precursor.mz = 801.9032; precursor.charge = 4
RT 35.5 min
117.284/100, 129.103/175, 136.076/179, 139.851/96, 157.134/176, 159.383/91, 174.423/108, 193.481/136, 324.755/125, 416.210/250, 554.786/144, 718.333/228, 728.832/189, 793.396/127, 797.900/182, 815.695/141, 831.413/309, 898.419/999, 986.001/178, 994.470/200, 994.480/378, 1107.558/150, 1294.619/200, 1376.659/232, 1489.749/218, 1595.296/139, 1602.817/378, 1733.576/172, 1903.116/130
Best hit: [+57.0215]-ALSDHHIYLEGTLLKPNM[+15.9949]VTPGHAC[+57.0215]TQK (0.30); or something else (0.70)
Neutral mass: 3203.584 Da
Peak assignments: 129.10 = y1-H2O, 136.08 = immonium Y, 416.21 = b7++, 718.33 = b6, 728.83 = y13++, 831.41 = b7, 898.42 = y8, 994.47 = b8, 1107.56 = b9, 1376.66 = b12-H2O, 1489.75 = b13-H2O, 1602.82 = b14-H2O

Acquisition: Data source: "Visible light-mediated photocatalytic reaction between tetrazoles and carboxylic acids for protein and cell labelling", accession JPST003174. The sample: material: aldolase protein. Protease: trypsin. MS/MS fragmentation: HCD.